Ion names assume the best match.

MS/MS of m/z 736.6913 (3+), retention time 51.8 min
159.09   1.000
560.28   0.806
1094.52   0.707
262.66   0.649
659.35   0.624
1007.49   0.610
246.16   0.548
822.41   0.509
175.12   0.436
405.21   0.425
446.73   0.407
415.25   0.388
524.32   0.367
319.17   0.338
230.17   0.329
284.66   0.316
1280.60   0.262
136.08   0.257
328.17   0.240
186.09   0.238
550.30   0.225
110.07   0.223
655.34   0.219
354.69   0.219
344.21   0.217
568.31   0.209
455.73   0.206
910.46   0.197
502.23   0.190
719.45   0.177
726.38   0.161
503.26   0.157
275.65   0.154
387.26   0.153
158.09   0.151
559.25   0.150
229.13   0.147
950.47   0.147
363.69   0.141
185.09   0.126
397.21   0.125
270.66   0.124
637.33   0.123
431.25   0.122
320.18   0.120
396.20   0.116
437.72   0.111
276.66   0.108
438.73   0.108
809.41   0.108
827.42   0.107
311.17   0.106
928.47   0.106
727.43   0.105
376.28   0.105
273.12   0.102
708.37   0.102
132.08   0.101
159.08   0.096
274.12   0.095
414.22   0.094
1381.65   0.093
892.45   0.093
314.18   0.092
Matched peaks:
175.12	y1
246.16	y2
503.26	y5
560.28	y6
659.35	y7
822.41	y8
950.47	y9
1007.49	y10
1094.52	y11
1280.60	y12
1381.65	y13
344.21	b1
415.25	b2
568.31	b3
284.66	b3++
655.34	b4
328.17	b4++
726.38	b5
363.69	b5++
827.42	b6
414.22	b6++
928.47	b7
158.09	y1-NH3
229.13	y2-NH3
550.30	b3-H2O
275.65	b3-H2O++
637.33	b4-H2O
319.17	b4-H2O++
708.37	b5-H2O
354.69	b5-H2O++
809.41	b6-H2O
405.21	b6-H2O++
910.46	b7-H2O
455.73	b7-H2O++
387.26	a2
159.08	internal-SA
186.09	internal-GQ
273.12	internal-SGQ
274.12	internal-WS
110.07	imm(H)
136.08	imm(Y)
159.09	imm(W)
230.17	whole tag
Call: [TMT6plex]-NAH[Oxidation]SATTWSGQYVGGAEAR
Posterior probability: 75%
Observed mass: 2207.052 Da

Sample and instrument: The sample comes from Drosophila melanogaster. The sample: extract: iPOND streptavidin pull-down of EdU-labelled nascent chromatin; multiplexed conditions: EdU pulse and thymidine chase replicates. Digestion enzyme: trypsin. The technique used to fragment the peptides was HCD.